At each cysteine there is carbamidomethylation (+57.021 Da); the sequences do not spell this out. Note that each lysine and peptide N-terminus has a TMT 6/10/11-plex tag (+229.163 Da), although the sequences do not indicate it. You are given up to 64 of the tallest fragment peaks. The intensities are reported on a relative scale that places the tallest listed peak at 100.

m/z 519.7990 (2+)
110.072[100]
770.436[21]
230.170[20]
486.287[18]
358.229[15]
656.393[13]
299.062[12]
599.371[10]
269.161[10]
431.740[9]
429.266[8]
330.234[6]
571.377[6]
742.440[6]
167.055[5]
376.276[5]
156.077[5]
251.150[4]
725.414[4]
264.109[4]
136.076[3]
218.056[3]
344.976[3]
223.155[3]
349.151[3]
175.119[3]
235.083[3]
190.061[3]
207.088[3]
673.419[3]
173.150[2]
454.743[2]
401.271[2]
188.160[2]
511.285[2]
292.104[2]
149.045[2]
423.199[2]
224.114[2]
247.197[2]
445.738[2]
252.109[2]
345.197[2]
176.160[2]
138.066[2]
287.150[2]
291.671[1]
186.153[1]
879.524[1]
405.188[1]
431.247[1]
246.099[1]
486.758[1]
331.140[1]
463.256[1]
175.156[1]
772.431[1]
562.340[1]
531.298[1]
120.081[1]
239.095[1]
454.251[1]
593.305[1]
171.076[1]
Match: QAGLGNHL
Reliability: 0.99
Lower-ranked matches: none
Modified residues: only the fixed ones
Molecular formula: C42[13C]4H76N13[15N]O13
Calculated mass: 1037.5821 Da
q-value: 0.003
Protein: Transforming growth factor-beta-induced protein ig-h3 (TGFBI, Q15582)
Position in protein: 397-404
Protein's organism: Homo sapiens
Measured neutral mass: 1037.583 Da
Specificity: one end was not made by the enzyme
Order taken from the database: none
Peak identities: 269.161 y_2; 358.229 b_1; 429.266 b_2; 486.287 b_3; 599.371 b_4; 656.393 b_5; 770.436 b_6; 454.251 b_7²⁺; 251.150 y_2-H2O; 423.199 y_4-NH3; 593.305 y_6-NH3; 445.738 b_7-NH3²⁺; 330.234 a_1; 401.271 a_2; 571.377 a_4; 742.440 a_6; 511.285 precursor-NH3²⁺; 224.114 NH-CO internal; 252.109 NH internal; 110.072 Imm-H; 230.170 intact tag

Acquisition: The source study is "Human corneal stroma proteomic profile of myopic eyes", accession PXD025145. The sample was taken from Homo sapiens. Sample conditions: run type: fraction series; material: corneal stroma tissue (surgical lenticule); clinical group: myopia; tmt channels: low myopia (3 pools) and high myopia (3 pools); fraction: fraction 5. Digestion of the proteins employed trypsin. MS2 spectra: HCD, acquired on Q Exactive.